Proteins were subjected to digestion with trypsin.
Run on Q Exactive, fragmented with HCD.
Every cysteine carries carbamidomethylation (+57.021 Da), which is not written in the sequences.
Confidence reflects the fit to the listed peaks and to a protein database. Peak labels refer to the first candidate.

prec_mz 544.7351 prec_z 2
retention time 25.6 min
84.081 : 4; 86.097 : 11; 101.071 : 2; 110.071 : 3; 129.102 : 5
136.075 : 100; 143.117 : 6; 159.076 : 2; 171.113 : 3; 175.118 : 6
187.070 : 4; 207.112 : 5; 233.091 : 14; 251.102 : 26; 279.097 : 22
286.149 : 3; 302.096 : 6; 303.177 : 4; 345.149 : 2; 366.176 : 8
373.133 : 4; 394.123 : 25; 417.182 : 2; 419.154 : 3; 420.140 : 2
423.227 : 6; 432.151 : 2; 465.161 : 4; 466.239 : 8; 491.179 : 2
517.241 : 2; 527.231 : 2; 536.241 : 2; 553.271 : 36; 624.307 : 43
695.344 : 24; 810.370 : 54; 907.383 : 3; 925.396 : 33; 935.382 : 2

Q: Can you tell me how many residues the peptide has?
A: The peptide is 9 residues long.

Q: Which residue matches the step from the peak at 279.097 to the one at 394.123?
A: gap=115.026; residue=aspartate (D); residue mass=115.027

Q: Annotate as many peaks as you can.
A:
mz,ion
175.118,y(1)
303.177,y(2)
466.239,y(3)
553.271,y(4)
624.307,y(5)
695.344,y(6)
810.370,y(7)
925.396,y(8)
279.097,b(2)
394.123,b(3)
465.161,b(4)
286.149,y(2)-NH3
536.241,y(4)-NH3
907.383,y(8)-H2O
251.102,a(2)
159.076,AS internal
187.070,DA internal
302.096,DDA internal
373.133,DDAA internal
101.071,Imm-Q
136.075,Imm-Y

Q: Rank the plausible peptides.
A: YDDAASYQR
ID confidence: 99%
Close rivals: n/a

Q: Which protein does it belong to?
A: Glucose-6-phosphate 1-dehydrogenase (G6PD, P11413), residues 112 to 120.